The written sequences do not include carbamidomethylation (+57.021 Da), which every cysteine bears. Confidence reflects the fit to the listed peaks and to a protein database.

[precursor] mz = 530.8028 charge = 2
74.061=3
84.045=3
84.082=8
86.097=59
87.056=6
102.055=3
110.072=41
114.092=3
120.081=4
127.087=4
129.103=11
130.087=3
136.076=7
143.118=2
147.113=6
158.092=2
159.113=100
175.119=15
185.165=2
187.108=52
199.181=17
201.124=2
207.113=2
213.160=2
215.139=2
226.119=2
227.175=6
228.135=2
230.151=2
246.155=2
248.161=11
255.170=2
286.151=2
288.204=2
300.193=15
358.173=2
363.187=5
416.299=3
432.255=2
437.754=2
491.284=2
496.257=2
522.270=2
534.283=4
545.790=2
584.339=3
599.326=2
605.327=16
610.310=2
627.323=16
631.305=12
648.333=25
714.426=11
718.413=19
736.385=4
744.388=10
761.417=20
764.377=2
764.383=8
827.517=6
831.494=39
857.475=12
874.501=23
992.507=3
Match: SVLINK[Carbamyl]DTK (prob. 90%)
Mods: carbamylation on K6
Molecular formula: C45H81N13O16
Calculated monoisotopic mass: 1059.5924 Da
Matched intensity: 62%
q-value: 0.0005
From protein: Succinate--CoA ligase [ADP-forming] subunit alpha (sucD, A0A4Q4AFZ1)
Residues: 2-10
Species: Enterobacter cloacae
Precursor neutral mass: 1059.591 Da
Stretches of unproven order: S1-V2, N5-K6
Assigned peaks: 74.061 -> immonium T, 84.082 -> immonium K-NH3, 86.097 -> immonium L/I, 87.056 -> immonium N, 129.103 -> y(1)-H2O, 130.087 -> y(1)-NH3, 147.113 -> y(1), 159.113 -> a(2), 185.165 -> internal-VL-CO, 187.108 -> b(2), 199.181 -> internal-LI-CO, 213.160 -> internal-VL, 227.175 -> internal-LI, 228.135 -> internal-IN, 230.151 -> y(2)-H2O, 248.161 -> y(2), 286.151 -> internal-NK[Carbamyl], 300.193 -> b(3), 363.187 -> y(3), 437.754 -> y(7)++, 631.305 -> y(5)-NH3, 648.333 -> y(5), 744.388 -> y(6)-NH3, 761.417 -> y(6), 857.475 -> y(7)-NH3, 874.501 -> y(7)

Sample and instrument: Source organism: Enterobacter cloacae. The sample: strain: ATCC 23355; material: cell lysate; extract: streptavidin enrichment of click-labelled proteins. Digestion protease: trypsin. Data were collected on Q Exactive Plus. Peaks come from MaxQuant's processed lists, in which most multiply charged fragments are given as 1+.